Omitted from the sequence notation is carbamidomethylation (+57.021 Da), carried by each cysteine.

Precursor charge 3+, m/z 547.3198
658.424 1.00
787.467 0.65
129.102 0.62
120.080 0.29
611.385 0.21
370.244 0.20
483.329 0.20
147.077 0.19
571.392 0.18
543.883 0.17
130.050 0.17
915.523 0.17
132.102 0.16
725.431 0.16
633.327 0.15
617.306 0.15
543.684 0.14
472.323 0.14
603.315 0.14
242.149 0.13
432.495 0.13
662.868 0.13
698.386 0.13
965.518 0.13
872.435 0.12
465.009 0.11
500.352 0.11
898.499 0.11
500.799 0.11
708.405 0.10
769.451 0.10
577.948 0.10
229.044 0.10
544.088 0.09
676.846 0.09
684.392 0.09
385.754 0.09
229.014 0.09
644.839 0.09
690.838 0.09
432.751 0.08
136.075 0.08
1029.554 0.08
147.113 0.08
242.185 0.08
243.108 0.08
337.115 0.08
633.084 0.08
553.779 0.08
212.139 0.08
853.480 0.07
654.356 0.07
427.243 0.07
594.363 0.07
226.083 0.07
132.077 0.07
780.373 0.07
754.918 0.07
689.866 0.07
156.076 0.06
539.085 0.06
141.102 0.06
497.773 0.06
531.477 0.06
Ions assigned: y1 = 132.102 | y4 = 472.323 | y5 = 571.392 | y6 = 658.424 | y7 = 787.467 | y8 = 915.523 | y9 = 1029.554 | b2 = 242.185 | b3 = 370.244 | b4 = 483.329 | b5 = 611.385 | b6 = 725.431 | b7 = 853.480 | b7 2+ = 427.243 | b11 2+ = 662.868 | b12 2+ = 698.386 | b13 2+ = 754.918 | y7-H2O = 769.451 | y8-NH3 = 898.499 | b5-NH3 = 594.363 | b6-NH3 = 708.405 | b8-NH3 = 965.518 | b11-NH3 2+ = 654.356 | b12-NH3 2+ = 689.866 | int(LQ) = 242.149 | int(QN) = 243.108
Match: KLQLQNQESVRALL
Probability correct: 0.99
PTMs: none
Calculated monoisotopic mass: 1638.9417 Da
Error: -2.5 ppm
Share of listed intensity explained: 50%
Cleavages seen: 12 of 13
Organism: Homo sapiens
Residues the ladder does not order: K1-L2

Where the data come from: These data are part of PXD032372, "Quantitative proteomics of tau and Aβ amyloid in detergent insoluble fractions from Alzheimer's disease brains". The biological source of the sample is Homo sapiens. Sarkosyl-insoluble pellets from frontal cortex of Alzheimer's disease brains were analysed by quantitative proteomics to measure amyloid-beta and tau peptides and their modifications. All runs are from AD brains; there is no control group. The sample: material: frontal cortex; clinical group: Alzheimer's disease. Protease for the digest: Lys-N. Note that the data were acquired on Orbitrap Eclipse with HCD fragmentation.